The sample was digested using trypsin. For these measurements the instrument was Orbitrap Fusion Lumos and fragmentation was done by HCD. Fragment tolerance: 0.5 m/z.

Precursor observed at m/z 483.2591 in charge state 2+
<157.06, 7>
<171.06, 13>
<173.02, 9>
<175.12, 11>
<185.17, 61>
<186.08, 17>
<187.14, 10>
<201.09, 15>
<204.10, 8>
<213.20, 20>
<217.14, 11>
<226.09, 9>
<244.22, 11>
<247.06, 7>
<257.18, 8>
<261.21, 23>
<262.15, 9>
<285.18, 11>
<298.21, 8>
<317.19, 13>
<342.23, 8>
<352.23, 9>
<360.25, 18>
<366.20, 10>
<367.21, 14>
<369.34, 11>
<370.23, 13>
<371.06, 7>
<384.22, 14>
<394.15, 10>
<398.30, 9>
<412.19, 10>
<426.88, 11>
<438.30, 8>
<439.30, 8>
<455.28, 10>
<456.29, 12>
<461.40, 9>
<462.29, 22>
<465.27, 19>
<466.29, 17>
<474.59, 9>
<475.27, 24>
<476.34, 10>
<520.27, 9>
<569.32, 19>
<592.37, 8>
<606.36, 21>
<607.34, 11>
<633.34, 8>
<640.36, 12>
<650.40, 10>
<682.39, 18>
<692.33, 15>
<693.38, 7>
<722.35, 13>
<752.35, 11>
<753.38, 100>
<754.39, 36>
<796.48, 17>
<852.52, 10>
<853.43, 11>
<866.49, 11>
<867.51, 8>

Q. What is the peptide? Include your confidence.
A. VIFMDVGGK (99%)

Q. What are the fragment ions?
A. y7 = 753.38, a2 = 185.17, y7 isotope = 754.39, y5 = 475.27, y3 = 261.21, y6 or b5 = 606.36, b2 = 213.20, b3 or y4 = 360.25, y8 = 866.49, y5 isotope = 476.34, y2 = 204.10, y8 isotope = 867.51

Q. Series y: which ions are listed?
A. y2, y3, y5, y7 and y8.